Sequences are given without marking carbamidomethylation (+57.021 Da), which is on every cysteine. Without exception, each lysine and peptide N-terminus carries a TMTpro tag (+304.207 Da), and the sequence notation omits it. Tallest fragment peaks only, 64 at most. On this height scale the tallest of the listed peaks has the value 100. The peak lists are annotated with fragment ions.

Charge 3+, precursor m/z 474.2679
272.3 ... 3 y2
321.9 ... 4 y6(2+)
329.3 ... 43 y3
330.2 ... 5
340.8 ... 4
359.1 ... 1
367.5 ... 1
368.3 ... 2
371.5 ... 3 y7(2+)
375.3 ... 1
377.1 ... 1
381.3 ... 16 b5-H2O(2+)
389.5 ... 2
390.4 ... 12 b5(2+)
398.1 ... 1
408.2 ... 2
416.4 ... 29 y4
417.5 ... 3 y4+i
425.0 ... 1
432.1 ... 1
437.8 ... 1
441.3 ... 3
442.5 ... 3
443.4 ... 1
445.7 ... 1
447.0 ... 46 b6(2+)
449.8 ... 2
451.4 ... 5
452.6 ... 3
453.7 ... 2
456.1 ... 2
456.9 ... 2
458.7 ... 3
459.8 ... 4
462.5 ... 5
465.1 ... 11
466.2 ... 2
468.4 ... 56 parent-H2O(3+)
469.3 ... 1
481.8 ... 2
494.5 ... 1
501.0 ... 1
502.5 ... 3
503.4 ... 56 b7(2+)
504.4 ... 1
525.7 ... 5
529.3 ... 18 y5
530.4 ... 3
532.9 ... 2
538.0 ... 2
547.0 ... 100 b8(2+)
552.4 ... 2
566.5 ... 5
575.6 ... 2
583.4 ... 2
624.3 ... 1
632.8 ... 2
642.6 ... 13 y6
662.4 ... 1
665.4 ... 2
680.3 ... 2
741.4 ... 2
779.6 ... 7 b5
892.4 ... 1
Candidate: GCGTVLLSGPR (99%)
PTMs: only the fixed ones; Precursor error: -0.7 ppm; Matched intensity: 78%; Protein match: Large ribosomal subunit protein eL18 (RPL18, Q07020); Organism: Homo sapiens; Measured neutral mass: 1419.782 Da; Order not fixed by the main ion series: G1-T4, P10-R11

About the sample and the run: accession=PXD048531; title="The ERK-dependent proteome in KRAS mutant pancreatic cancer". The sample comes from Homo sapiens. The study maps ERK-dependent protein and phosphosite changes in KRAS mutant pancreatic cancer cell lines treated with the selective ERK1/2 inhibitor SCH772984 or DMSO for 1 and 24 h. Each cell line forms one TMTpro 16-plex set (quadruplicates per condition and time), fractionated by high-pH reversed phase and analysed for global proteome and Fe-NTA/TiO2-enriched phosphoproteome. Sample conditions: material: cultured cells; health: pancreatic ductal adenocarcinoma (KRAS mutant); extract: total peptides (global proteome); multiplexed conditions: SCH772984 1 uM vs vehicle (DMSO), 1 h and 24 h; fraction: 8. Cleaved with trypsin. Mass spectrometer: Orbitrap Fusion Lumos. Fragmentation method: CID. Fragment m/z values are accurate only to about 0.5.